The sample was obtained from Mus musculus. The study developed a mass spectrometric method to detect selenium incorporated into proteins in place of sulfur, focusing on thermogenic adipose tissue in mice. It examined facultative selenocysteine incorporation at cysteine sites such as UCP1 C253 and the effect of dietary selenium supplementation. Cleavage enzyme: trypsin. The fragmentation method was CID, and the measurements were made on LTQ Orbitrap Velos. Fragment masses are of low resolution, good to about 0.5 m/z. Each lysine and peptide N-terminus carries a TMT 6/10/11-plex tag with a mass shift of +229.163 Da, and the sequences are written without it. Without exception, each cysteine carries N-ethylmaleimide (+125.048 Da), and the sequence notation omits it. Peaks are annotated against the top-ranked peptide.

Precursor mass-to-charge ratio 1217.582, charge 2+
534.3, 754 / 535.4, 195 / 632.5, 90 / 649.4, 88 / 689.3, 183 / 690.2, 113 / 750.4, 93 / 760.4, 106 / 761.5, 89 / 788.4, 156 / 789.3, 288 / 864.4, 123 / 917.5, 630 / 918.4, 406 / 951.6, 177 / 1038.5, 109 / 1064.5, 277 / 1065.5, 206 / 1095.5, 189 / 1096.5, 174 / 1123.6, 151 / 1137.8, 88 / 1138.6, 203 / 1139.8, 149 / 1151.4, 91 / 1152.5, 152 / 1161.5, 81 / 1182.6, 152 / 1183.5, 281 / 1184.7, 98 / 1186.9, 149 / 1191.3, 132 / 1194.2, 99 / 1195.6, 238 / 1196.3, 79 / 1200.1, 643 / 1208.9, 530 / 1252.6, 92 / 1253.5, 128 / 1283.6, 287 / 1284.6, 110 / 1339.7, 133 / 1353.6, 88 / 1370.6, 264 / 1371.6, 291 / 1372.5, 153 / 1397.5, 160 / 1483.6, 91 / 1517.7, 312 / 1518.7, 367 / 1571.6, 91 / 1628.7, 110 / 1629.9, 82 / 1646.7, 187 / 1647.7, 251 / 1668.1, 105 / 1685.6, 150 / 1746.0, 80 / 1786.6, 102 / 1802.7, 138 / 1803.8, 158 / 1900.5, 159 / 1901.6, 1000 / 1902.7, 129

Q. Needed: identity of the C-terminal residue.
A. Lysine, written K.

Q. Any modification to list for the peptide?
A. The answer is no.

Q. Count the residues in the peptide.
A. Its length is 19 residues.

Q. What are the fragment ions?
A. 534.3 = y3, 649.4 = y4, 750.4 = y5, 864.4 = y6, 951.6 = y7, 1038.5 = y8, 1095.5 = y9, 1182.6 = y10, 1283.6 = y11, 1370.6 = y12, 1517.7 = y13, 1646.7 = y14, 1802.7 = y16, 689.3 = b4, 788.4 = b5, 917.5 = b6, 1064.5 = b7, 1151.4 = b8, 1252.6 = b9, 1339.7 = b10, 1483.6 = b12, 1353.6 = y12-NH3, 1628.7 = y14-H2O, 760.4 = a5, 1123.6 = a8, 1208.9 = precursor-H2O²⁺, 535.4 = y3+i, 918.4 = b6+i, 1065.5 = b7+i, 1284.6 = y11+i, 1518.7 = y13+i, 1629.9 = y14-H2O+i, 1803.8 = y16+i

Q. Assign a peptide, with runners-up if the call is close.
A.
* SCSGVEFSTSGSSNTDTGK, 0.99

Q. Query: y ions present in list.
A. y3, y4, y5, y6, y7, y8, y9, y10, y11, y12, y13, y14 and y16.

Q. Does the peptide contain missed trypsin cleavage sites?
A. Zero.